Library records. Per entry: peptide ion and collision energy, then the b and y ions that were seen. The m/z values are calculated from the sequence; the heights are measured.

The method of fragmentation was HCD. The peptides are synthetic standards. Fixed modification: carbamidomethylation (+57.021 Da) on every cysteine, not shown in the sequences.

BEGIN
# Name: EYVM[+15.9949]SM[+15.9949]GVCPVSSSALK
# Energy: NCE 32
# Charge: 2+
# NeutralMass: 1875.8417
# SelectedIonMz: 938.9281
ProductMz  RA  Ion
147.113  16  y1+
260.197  11  y2+
293.113  40  b2+
331.234  7  y3+
392.182  18  b3+
418.266  14  y4+
505.298  18  y5+
592.330  53  y6+
626.249  5  b5+
691.398  6  y7+
743.341  6  y14++
788.451  97  y8+
929.374  5  b8+
948.482  100  y9+
1047.550  13  y10+
1104.572  71  y11+
1251.607  11  y12+
1338.639  35  y13+
1485.675  11  y14+
END

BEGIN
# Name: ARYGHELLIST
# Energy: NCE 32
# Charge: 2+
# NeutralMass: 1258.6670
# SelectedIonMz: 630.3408
ProductMz  RA  Ion
120.066  3  y1+
207.098  8  y2+
293.148  5  b5++
357.670  49  b6++
391.209  1  b3+
414.212  100  b7++
470.754  50  b8++
527.296  5  b9++
570.812  4  b10++
585.289  5  b5+
714.332  15  b6+
827.416  18  b7+
940.500  24  b8+
1053.584  7  b9+
END

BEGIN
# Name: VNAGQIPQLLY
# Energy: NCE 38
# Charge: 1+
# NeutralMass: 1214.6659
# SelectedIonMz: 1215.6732
ProductMz  RA  Ion
182.081  6  y1+
214.119  100  b2+
285.156  67  b3+
295.165  17  y2+
342.177  44  b4+
470.236  50  b5+
583.320  17  b6+
633.361  17  y5+
END

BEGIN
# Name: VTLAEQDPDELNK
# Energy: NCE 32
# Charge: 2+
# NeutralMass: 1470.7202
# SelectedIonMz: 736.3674
ProductMz  RA  Ion
147.113  18  y1+
201.123  32  b2+
261.156  23  y2+
314.207  10  b3+
374.240  10  y3+
385.245  10  b4+
503.282  22  y4+
514.287  9  b5+
715.362  100  y6+
830.389  32  y7+
958.448  19  y8+
1087.490  40  y9+
1158.527  58  y10+
1271.611  19  y11+
END

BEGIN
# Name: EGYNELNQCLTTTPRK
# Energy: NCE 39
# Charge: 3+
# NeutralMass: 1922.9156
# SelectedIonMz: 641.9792
ProductMz  RA  Ion
147.113  11  y1+
187.071  14  b2+
251.161  1  y4++
303.214  4  y2+
350.135  5  b3+
352.208  5  y6++
400.267  55  y3+
464.178  5  b4+
488.766  2  y8++
501.314  35  y4+
552.795  2  y9++
593.220  6  b5+
602.362  56  y5+
609.817  3  y10++
666.359  2  y11++
703.410  100  y6+
706.304  2  b6+
816.494  45  y7+
976.524  42  y8+
1104.583  11  y9+
1218.626  11  y10+
1331.710  3  y11+
END

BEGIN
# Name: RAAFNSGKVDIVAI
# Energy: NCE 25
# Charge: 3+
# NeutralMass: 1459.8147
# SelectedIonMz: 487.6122
ProductMz  RA  Ion
132.102  99  y1+
203.139  100  y2+
228.146  1  b2+
299.183  5  b3+
302.207  2  y3+
416.725  3  b8++
446.251  10  b4+
466.259  16  b9++
523.773  42  b10++
560.294  16  b5+
580.315  90  b11++
581.827  2  y11++
617.346  2  y12++
629.849  60  b12++
647.326  8  b6+
665.367  31  b13++
704.347  9  b7+
832.442  8  b8+
931.511  8  b9+
1046.538  3  b10+
END

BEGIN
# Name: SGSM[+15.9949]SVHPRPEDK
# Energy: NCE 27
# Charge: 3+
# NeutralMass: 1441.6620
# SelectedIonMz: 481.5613
ProductMz  RA  Ion
145.061  34  b2+
147.113  16  y1+
232.093  9  b3+
262.140  19  y2+
351.647  3  b7++
371.198  33  y6++
379.128  2  b4+
439.728  39  y7++
488.235  6  y4+
489.262  12  y8++
532.778  76  y9++
591.272  18  b11++
606.296  59  y10++
648.786  24  b12++
649.812  100  y11++
678.322  63  y12++
702.288  7  b7+
741.389  33  y6+
878.448  10  y7+
END

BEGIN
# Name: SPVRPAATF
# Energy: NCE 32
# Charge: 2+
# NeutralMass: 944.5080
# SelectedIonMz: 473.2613
ProductMz  RA  Ion
166.086  100  y1+
185.092  13  b2+
267.134  43  y2+
269.161  1  b5++
284.160  3  b3+
304.679  8  b6++
340.198  12  b7++
390.722  9  b8++
429.745  5  y8++
440.262  22  b4+
506.261  4  y5+
608.352  14  b6+
662.362  9  y6+
679.389  63  b7+
761.430  14  y7+
780.436  28  b8+
858.483  3  y8+
END